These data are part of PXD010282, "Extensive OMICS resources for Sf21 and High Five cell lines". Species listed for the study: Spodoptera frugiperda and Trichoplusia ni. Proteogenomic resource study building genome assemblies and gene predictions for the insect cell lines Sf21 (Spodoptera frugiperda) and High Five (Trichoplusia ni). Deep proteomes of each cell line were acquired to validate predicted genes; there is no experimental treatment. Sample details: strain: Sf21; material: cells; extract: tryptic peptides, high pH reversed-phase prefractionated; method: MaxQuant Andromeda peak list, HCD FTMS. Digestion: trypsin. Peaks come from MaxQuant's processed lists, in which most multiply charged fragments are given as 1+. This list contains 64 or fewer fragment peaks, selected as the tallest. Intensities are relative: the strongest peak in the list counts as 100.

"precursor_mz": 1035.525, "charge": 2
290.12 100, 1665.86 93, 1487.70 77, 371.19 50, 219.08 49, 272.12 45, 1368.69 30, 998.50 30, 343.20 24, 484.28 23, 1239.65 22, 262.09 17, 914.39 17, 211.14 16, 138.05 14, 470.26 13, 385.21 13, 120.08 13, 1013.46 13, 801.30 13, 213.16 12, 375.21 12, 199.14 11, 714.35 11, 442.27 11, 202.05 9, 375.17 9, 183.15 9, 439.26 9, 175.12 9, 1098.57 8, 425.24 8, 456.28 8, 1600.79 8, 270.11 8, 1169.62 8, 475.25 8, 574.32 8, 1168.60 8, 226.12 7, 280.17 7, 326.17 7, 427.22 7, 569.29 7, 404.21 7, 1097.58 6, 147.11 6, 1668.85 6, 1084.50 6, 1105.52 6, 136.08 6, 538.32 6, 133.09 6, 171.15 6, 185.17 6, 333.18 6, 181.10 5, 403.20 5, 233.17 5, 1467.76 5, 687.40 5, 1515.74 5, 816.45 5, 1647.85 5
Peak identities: 147.11 -> y1 +K; 333.18 -> y3 +GE; 404.21 -> y4 +A; 475.25 -> y5 +A; 574.32 -> y6 +V; 687.40 -> y7 +I; 816.45 -> y8 +E; 1105.52 -> y10 +C(+57.02)E; 1487.70 -> y14; 1600.79 -> y15 +L; 272.12 -> b3 +VGD; 371.19 -> b4 +V; 470.26 -> b5 +V; 343.20 -> a4; 442.27 -> a5; 270.11 -> int(PGD)
ID: VGDVVLPGDLC(+57.02)EEIVAAGEK
Posterior probability: 0.99
Monoisotopic mass: 2069.0351 Da | Matched intensity: 29% | Cleavages seen: 12 of 19 | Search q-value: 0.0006 | Protein: Exosome complex component RRP40 (LOC126912489, A0A2H1WJT5) | Position in protein: 5-24 | Taxon: Spodoptera frugiperda | Observed mass: 2069.035 Da | Order taken from the database: V1-D3, P7-L10, C11-E12, G18-E19